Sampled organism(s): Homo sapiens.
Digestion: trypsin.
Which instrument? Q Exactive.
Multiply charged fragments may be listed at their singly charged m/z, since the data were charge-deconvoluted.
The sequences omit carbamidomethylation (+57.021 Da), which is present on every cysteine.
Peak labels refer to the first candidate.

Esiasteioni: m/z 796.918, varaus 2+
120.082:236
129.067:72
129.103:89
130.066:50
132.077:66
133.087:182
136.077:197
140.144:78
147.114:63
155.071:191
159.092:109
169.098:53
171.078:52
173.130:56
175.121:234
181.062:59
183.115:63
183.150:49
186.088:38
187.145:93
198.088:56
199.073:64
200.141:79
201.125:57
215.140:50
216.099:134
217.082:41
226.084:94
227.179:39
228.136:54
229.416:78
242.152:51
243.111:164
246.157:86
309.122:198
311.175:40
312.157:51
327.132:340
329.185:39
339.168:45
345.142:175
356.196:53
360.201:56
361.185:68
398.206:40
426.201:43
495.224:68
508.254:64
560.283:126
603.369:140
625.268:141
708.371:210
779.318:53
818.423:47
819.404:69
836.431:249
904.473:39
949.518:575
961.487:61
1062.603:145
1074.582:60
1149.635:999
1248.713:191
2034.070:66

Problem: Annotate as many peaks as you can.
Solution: 175.121 [y1] | 361.185 [y3] | 508.254 [y4] | 708.371 [y6] | 836.431 [y7] | 949.518 [y8] | 1062.603 [y9] | 1149.635 [y10] | 1248.713 [y11] | 217.082 [b2] | 345.142 [b3] | 818.423 [y7-18] | 819.404 [y7-17] | 199.073 [b2-18] | 327.132 [b3-18] | 426.201 [b4-18] | 173.130 [internal-SI-28] | 183.115 [internal-SI-18] | 198.088 [internal-SQ-18] | 200.141 [internal-QV-28] | 201.125 [internal-SI] | 216.099 [internal-SQ] | 227.179 [internal-IL] | 228.136 [internal-QV] | 242.152 [internal-LQ] | 311.175 [internal-LQS-18] | 329.185 [internal-LQS] | 120.082 [imm(F)]

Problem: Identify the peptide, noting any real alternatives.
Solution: ESQVSILQSLFGER (near certain)

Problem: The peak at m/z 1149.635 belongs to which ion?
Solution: What appears at m/z 1149.635 is y10, namely the last 10 residues (SILQSLFGER), charge 1+.

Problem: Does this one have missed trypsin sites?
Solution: There are none.

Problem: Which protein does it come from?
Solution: Origin recognition complex subunit 5 (ORC5, O43913), residues 12 to 25.

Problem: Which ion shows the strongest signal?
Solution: m/z 1149.635: y10, the last 10 residues (SILQSLFGER), charge 1+.